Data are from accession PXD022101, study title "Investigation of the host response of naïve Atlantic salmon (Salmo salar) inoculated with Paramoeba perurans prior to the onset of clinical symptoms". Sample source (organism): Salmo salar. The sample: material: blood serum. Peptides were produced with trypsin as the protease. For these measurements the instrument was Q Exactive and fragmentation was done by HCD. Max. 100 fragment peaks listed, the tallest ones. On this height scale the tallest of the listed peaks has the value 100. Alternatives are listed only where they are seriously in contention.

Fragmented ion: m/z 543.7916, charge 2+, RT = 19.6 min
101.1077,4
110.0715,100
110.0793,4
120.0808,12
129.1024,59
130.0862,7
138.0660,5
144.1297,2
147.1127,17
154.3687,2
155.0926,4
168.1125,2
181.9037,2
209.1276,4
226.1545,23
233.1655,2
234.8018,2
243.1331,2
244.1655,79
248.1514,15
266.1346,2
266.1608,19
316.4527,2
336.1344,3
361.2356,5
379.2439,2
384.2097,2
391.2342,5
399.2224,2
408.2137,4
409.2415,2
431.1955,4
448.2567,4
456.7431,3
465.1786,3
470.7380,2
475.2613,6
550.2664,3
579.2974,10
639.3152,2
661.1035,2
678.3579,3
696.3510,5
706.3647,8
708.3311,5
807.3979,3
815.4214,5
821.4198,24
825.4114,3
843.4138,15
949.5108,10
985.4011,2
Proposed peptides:
#1 HKLEMGFPK (prob. 99%)
Modifications: none
Chemical formula: C50H79N13O12S
Monoisotopic mass: 1085.5692 Da
Intensity explained: 87%
Backbone bonds with an ion: 8 of 8
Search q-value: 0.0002
Protein: Hemopexin (hpxa, A0A1S3PQV6)
Residues: 135-143
Neutral mass: 1085.569 Da
Peak labels: 101.1077 = K immonium, 110.0715 = H immonium, 120.0808 = F immonium, 129.1024 = y1-H2O, 130.0862 = y1-NH3, 147.1127 = y1, 226.1545 = y2-H2O, 243.1331 = LE internal, 244.1655 = y2, 248.1514 = b2-H2O, 266.1608 = b2, 336.1344 = MGF internal, 361.2356 = b3-H2O, 379.2439 = b3, 391.2342 = y3, 431.1955 = LEMG internal, 448.2567 = y4, 465.1786 = EMGF internal, 470.7380 = b8++, 475.2613 = y8++, 579.2974 = y5, 696.3510 = b6, 708.3311 = y6, 815.4214 = a7, 821.4198 = y7, 825.4114 = b7-H2O, 843.4138 = b7, 949.5108 = y8